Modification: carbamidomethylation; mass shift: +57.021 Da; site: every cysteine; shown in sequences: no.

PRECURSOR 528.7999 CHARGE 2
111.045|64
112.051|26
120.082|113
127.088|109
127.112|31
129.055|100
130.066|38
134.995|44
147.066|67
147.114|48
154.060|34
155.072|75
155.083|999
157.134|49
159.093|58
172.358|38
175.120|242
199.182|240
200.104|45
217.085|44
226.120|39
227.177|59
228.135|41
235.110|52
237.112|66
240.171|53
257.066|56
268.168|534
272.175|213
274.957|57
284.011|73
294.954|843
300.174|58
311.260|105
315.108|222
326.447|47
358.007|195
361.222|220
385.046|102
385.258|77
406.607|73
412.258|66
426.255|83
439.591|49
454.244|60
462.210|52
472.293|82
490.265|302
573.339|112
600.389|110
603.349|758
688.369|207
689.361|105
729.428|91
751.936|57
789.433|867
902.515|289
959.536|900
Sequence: PGLWLESVR [99%]
PTMs: none
Chemical formula: C49H77N13O13
Calculated monoisotopic mass: 1055.5764 Da
Residues the ladder does not order: S7-V8
Matched peaks:
175.120 y(1)
361.222 y(3)
490.265 y(4)
603.349 y(5)
789.433 y(6)
902.515 y(7)
959.536 y(8)
155.083 b(2)
268.168 b(3)
454.244 b(4)
127.088 a(2)
240.171 a(3)
426.255 a(4)
217.085 ES internal
272.175 LW-CO internal
300.174 LW internal
159.093 imm. W

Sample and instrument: The sample derives from Homo sapiens. Frag. method: HCD.